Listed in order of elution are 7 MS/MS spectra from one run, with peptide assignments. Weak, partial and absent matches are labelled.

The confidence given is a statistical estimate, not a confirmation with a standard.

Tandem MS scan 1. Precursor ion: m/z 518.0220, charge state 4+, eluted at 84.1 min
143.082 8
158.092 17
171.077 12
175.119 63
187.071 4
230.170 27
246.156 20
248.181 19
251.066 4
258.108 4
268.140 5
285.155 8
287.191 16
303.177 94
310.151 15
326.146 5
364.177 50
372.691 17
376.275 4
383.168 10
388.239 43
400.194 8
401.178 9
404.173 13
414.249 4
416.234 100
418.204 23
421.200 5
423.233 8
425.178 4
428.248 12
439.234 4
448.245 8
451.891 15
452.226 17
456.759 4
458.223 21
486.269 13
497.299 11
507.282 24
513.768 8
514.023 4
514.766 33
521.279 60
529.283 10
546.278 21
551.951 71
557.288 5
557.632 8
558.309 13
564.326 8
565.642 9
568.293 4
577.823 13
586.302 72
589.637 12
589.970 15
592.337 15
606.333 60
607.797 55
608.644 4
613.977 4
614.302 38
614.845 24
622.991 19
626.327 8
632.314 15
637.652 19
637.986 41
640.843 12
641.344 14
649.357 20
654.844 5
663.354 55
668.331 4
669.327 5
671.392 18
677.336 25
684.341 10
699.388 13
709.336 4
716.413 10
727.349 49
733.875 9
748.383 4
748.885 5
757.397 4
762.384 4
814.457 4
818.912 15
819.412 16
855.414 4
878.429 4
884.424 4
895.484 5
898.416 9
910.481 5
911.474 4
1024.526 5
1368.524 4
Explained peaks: 143.08 [internal P[Oxidation]G-CO], 158.09 [y1-NH3], 171.08 [internal P[Oxidation]G], 175.12 [y1], 187.07 [internal GE], 230.17 [intact tag], 246.16 [y2], 285.16 [internal IGN], 287.19 [b1], 303.18 [y3], 364.18 [y7-NH3^2], 372.69 [y7^2], 388.24 [a2], 400.19 [y4-H2O], 401.18 [y4-NH3], 416.23 [b2], 418.20 [y4], 421.20 [y8-NH3^2], 428.25 [b6^2], 448.25 [b7-NH3^2], 456.76 [b7^2], 458.22 [y9^2], 513.77 [precursor-NH3^4], 514.02 [precursor-NH3^4 iso1], 514.77 [y10^2], 521.28 [b8^2], 529.28 [b3], 551.95 [y16^3], 558.31 [a4], 568.29 [b4-H2O], 577.82 [b9^2], 586.30 [b4], 589.64 [b15^3], 589.97 [b15^3 iso1], 606.33 [b10^2], 607.80 [y12^2], 608.64 [b16^3], 614.30 [y6-NH3], 626.33 [internal P[Oxidation]GLRGE], 654.84 [b11-NH3^2], 663.35 [b11^2], 671.39 [a5], 677.34 [y13-NH3^2], 699.39 [b5], 727.35 [y7-NH3], 733.88 [y14-NH3^2], 748.38 [b13^2], 748.89 [b13^2 iso1], 762.38 [y15-NH3^2], 818.91 [y16-NH3^2], 819.41 [y16-NH3^2 iso1], 895.48 [b7-NH3], 898.42 [y9-NH3], 1024.53 [b8-NH3]
Best hit: [TMT6plex]-GEP[Oxidation]GLRGEIGNP[Oxidation]GRDGAR
Probability: 75%
Not ruled out: none of these (25%)

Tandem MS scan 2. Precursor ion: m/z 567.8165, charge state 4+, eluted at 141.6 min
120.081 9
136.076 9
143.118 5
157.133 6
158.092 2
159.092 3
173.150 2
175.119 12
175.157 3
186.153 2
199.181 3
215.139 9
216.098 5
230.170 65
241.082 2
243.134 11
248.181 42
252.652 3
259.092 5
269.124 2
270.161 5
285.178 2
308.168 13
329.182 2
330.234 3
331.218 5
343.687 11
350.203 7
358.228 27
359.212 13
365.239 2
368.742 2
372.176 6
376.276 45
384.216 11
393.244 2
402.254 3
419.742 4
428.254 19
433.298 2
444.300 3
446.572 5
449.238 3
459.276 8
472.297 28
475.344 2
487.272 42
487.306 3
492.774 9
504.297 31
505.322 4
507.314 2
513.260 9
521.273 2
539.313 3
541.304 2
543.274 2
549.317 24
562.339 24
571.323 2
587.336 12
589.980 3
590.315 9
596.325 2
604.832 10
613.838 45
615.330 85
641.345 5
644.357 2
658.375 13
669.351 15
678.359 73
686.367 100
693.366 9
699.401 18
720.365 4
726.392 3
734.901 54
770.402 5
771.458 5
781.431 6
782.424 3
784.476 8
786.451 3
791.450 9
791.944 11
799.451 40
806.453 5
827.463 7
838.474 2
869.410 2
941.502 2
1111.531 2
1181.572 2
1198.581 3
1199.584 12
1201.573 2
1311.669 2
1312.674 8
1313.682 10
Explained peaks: 215.14 [internal LE-CO], 230.17 [intact tag], 241.08 [internal EE-H2O], 243.13 [internal LE], 259.09 [internal EE], 330.23 [a1], 350.20 [y4^2], 358.23 [b1], 372.18 [internal LEE], 376.28 [y1], 419.74 [y5-NH3^2], 428.25 [y5^2], 459.28 [a2], 487.27 [b2], 487.31 [y2-H2O], 492.77 [y6^2], 505.32 [y2], 549.32 [y7^2], 562.34 [y3], 587.34 [a3], 604.83 [y8-H2O^2], 613.84 [y8^2], 615.33 [b3], 658.38 [a4], 678.36 [y9^2], 686.37 [b4], 699.40 [y4], 726.39 [y10-NH3^2], 734.90 [y10^2], 771.46 [a5], 782.42 [b5-NH3], 791.45 [y11^2], 799.45 [b5], 838.47 [y5-NH3]
Best hit: [TMT6plex]-QEQALLEEIERHGEK[TMT6plex] picked at isotope +1
Probability: 99%
Chemical formula: C92[13C]8H165N25[15N]2O32

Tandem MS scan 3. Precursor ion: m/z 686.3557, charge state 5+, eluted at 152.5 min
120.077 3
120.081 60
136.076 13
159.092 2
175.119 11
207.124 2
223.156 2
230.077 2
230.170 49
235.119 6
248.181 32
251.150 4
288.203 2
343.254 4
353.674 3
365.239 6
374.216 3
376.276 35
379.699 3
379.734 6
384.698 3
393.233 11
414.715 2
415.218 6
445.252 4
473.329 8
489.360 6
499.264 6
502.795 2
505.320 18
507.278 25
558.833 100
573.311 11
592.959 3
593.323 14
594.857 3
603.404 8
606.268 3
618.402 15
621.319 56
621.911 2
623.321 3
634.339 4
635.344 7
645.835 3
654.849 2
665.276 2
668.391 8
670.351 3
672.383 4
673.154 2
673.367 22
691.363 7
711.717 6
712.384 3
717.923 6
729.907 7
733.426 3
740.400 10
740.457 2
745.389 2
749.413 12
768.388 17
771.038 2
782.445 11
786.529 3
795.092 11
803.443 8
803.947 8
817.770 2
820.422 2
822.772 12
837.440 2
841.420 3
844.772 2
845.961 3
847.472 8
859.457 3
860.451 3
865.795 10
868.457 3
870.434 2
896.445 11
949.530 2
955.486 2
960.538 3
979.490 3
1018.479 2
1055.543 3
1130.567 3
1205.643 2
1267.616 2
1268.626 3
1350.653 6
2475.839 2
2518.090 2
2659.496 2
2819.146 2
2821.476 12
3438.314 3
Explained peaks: 120.08 [imm. F], 136.08 [imm. Y], 223.16 [internal HL-CO], 230.08 [internal ND], 230.17 [intact tag], 251.15 [internal HL], 365.24 [a1], 376.28 [y1], 393.23 [b1], 499.26 [internal NDLR], 505.32 [y2], 507.28 [b2], 558.83 [y7^2], 593.32 [a3], 618.40 [y3], 621.32 [b3], 673.15 [precursor-CH4SO^5], 673.37 [y9^2], 711.72 [y15^3], 729.91 [y10^2], 733.43 [y4], 749.41 [y16^3], 768.39 [b4], 795.09 [y17^3], 803.44 [y11^2], 803.95 [y11^2 iso1], 847.47 [y5], 868.46 [a5], 896.45 [b5], 979.49 [b6-CH4SO]
Best hit: [TMT6plex]-YNNFQM[Oxidation]HLDRQQFLNDLRNDIEK[TMT6plex] picked at isotope +2
Probability: 98%
Chemical formula: C144[13C]8H235N41[15N]2O45S

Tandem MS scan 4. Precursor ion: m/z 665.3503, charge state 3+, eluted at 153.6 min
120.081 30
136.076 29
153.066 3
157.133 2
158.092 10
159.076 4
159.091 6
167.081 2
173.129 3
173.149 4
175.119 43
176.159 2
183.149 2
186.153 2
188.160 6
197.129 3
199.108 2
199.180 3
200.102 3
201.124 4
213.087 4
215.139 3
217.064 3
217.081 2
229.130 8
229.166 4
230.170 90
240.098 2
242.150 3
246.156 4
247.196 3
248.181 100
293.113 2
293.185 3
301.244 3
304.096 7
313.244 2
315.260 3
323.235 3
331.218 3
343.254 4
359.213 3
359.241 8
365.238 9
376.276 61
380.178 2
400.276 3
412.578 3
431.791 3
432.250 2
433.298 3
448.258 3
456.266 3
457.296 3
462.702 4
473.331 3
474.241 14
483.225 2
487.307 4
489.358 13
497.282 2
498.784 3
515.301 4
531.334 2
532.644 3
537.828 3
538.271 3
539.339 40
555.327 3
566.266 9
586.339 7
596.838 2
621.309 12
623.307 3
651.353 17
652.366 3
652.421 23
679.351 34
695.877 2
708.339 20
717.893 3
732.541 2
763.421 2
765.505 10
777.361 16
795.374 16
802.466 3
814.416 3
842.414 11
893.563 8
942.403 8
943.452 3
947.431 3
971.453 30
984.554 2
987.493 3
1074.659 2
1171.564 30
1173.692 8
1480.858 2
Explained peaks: 120.08 [imm. F], 136.08 [imm. Y], 230.17 [intact tag], 331.22 [a1], 359.21 [b1], 376.28 [y1], 474.24 [b2], 539.34 [y2], 621.31 [b3], 652.42 [y3], 708.34 [b4], 765.51 [y4], 777.36 [b5-H2O], 795.37 [b5], 893.56 [y5], 942.40 [b6]
Best hit: [TMT6plex]-EDFSSM[Oxidation]SAQLLYK[TMT6plex] picked at isotope +1
Probability: 99%
Chemical formula: C83[13C]8H143N17[15N]2O28S

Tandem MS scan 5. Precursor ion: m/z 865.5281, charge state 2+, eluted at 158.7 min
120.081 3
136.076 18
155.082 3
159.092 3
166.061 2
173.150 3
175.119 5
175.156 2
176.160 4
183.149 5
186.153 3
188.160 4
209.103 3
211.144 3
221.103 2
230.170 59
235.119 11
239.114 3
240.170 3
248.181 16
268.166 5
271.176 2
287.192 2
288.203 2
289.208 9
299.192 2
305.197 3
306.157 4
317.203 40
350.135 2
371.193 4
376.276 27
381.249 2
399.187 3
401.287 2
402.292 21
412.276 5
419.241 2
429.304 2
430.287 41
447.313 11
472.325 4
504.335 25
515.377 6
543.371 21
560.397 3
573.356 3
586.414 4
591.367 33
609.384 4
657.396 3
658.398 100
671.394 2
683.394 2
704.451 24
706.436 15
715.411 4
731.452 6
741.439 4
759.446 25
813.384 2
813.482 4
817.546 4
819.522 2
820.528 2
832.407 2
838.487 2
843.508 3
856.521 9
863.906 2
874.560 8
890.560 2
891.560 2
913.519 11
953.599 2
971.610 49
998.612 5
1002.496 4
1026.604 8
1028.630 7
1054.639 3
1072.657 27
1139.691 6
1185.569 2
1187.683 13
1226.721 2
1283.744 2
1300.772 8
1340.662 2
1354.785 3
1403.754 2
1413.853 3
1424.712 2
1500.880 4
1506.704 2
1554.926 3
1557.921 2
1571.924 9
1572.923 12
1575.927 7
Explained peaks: 155.08 [internal PG], 230.17 [intact tag], 268.17 [internal PGI], 289.21 [a1], 317.20 [b1], 376.28 [y1], 381.25 [internal PGIL], 402.29 [a2], 412.28 [b2-H2O], 429.30 [y2-H2O], 430.29 [b2], 447.31 [y2], 504.34 [y3], 515.38 [a3], 543.37 [b3], 573.36 [y4-H2O], 591.37 [y4], 658.40 [b4], 704.45 [y5], 731.45 [a5], 741.44 [b5-H2O], 759.45 [b5], 838.49 [b6-H2O], 856.52 [precursor-H2O^2], 874.56 [y7], 913.52 [b7], 953.60 [y8-H2O], 971.61 [y8], 998.61 [a8], 1026.60 [b8], 1054.64 [y9-H2O], 1072.66 [y9], 1139.69 [b9], 1187.68 [y10], 1226.72 [b10], 1283.74 [b11], 1300.77 [y11], 1354.79 [b12], 1413.85 [y12]
Best hit: [TMT6plex]-SIIDTPGILSGAK[TMT6plex]
Probability: 99%
Chemical formula: C72[13C]8H138N16[15N]2O23

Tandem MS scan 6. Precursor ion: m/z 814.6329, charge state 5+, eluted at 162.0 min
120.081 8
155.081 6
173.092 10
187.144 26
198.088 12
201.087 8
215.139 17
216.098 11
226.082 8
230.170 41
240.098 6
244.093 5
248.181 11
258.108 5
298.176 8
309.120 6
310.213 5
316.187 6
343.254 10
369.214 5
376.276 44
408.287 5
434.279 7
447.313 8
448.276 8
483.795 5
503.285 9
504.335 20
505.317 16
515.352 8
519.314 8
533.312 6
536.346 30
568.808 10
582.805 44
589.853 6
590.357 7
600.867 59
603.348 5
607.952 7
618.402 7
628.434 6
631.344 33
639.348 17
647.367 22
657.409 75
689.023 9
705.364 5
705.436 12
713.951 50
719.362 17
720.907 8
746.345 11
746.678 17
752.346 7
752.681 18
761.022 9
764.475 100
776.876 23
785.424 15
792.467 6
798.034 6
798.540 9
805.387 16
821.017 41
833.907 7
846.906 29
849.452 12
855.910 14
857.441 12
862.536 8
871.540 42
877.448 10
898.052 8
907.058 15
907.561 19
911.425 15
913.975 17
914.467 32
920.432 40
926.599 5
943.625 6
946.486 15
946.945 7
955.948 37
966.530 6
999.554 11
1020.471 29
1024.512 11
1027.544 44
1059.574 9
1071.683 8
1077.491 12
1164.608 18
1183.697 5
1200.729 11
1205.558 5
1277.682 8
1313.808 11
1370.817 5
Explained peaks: 155.08 [internal TA-H2O], 173.09 [internal TA], 187.14 [internal TL-CO], 198.09 [internal NT-H2O], 201.09 [internal EA], 215.14 [internal TL], 216.10 [internal NT], 226.08 [internal EN-H2O], 230.17 [intact tag], 240.10 [internal EQ-H2O], 244.09 [internal EN], 258.11 [internal EQ], 298.18 [internal TLT-H2O], 316.19 [internal TLT], 343.25 [b1], 376.28 [y1], 408.29 [y5^2], 503.29 [b2], 515.35 [y2-NH3], 536.35 [y7^2], 582.81 [b8^2], 600.87 [y8^2], 603.35 [a3], 628.43 [y3-NH3], 631.34 [b3], 639.35 [b9^2], 657.41 [y9^2], 705.44 [y10-NH3^2], 713.95 [y10^2], 719.36 [b10^2], 764.48 [y11^2], 776.88 [b11^2], 798.54 [y5-NH3], 805.39 [b12^2], 821.02 [y12^2], 846.91 [b13-H2O^2], 855.91 [b13^2], 857.44 [b5], 862.54 [y13-H2O^2], 871.54 [y13^2], 898.05 [y14-H2O^2], 907.06 [y14^2], 907.56 [y14^2 iso1], 911.43 [b14-H2O^2], 914.47 [b6], 920.43 [b14^2], 926.60 [y6-NH3], 943.63 [y6], 946.95 [b15-H2O^2], 955.95 [b15^2], 999.55 [a7], 1020.47 [b16^2], 1027.54 [b7], 1071.68 [y7], 1077.49 [b17^2], 1164.61 [b8], 1183.70 [y8-NH3], 1200.73 [y8], 1277.68 [b9], 1313.81 [y9]
Best hit: [TMT6plex]-LC[Carbamidomethyl]QPEGIHIC[Carbamidomethyl]DGTEAENTATLTLLEQQGLIRK[TMT6plex] picked at isotope +2
Probability: 99%
Chemical formula: C168[13C]8H294N46[15N]2O57S2

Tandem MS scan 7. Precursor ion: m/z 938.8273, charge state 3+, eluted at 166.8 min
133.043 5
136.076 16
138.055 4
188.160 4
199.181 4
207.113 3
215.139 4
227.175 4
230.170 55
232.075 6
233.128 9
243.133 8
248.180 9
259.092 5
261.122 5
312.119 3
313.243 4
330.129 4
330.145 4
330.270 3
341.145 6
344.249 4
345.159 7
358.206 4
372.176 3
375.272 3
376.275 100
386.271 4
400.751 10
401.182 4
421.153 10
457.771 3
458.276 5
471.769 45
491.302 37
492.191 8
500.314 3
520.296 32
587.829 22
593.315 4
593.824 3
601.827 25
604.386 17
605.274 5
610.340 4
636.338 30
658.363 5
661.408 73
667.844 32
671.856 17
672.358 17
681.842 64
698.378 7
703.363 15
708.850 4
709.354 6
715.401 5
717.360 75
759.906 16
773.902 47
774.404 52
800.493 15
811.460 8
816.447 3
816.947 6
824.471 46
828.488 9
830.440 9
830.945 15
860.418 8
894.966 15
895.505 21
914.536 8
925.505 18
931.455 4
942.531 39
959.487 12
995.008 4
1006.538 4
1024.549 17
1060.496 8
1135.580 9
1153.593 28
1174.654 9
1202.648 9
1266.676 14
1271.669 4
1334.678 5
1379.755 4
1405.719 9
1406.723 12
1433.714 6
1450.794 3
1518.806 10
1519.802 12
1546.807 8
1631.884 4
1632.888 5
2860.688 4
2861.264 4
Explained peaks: 133.04 [imm. C(cam)], 136.08 [imm. Y], 199.18 [internal LI-CO], 215.14 [internal IE-CO], 227.18 [internal LI], 230.17 [intact tag], 232.08 [internal C[Carbamidomethyl]A], 233.13 [internal PY-CO], 243.13 [internal IE], 259.09 [internal EE], 261.12 [internal PY], 312.12 [internal EEA-H2O], 330.13 [internal EEA], 345.16 [internal C[Carbamidomethyl]AL], 358.21 [b5^2], 372.18 [internal IEE], 376.28 [y1], 386.27 [b1], 421.15 [internal PYC[Carbamidomethyl]], 471.77 [b7^2], 491.30 [y2], 492.19 [internal PYC[Carbamidomethyl]A], 500.31 [b2], 520.30 [b8^2], 593.32 [b9-NH3^2], 601.83 [b9^2], 604.39 [y3], 605.27 [internal PYC[Carbamidomethyl]AL], 661.41 [y4], 681.84 [b10^2], 698.38 [b5-NH3], 708.85 [b11-NH3^2], 709.35 [b11-NH3^2 iso1], 715.40 [b5], 717.36 [b11^2], 773.90 [b12^2], 774.40 [b12^2 iso1], 800.49 [a6], 811.46 [b6-NH3], 824.47 [y5], 828.49 [b6], 830.44 [b13^2], 830.95 [b13^2 iso1], 894.97 [b14^2], 895.51 [y6], 914.54 [a7], 925.51 [b7-NH3], 942.53 [b7], 959.49 [b15^2], 995.01 [b16^2], 1006.54 [y7-H2O], 1024.55 [y7], 1135.58 [y8-H2O], 1153.59 [y8], 1174.65 [a9], 1202.65 [b9], 1266.68 [y9], 1379.76 [y10], 1405.72 [a11], 1406.72 [a11 iso1], 1433.71 [b11], 1450.79 [y11], 1518.81 [a12], 1519.80 [a12 iso1], 1546.81 [b12]
Best hit: [TMT6plex]-RNGTGINPYC[Carbamidomethyl]ALIEEAYGLDK[TMT6plex] picked at isotope +2
Probability: 99%
Chemical formula: C118[13C]8H200N30[15N]2O38S

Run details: Species of origin: Homo sapiens. Proteins were digested with trypsin. Spectra were acquired by HCD fragmentation; the instrument was Q Exactive.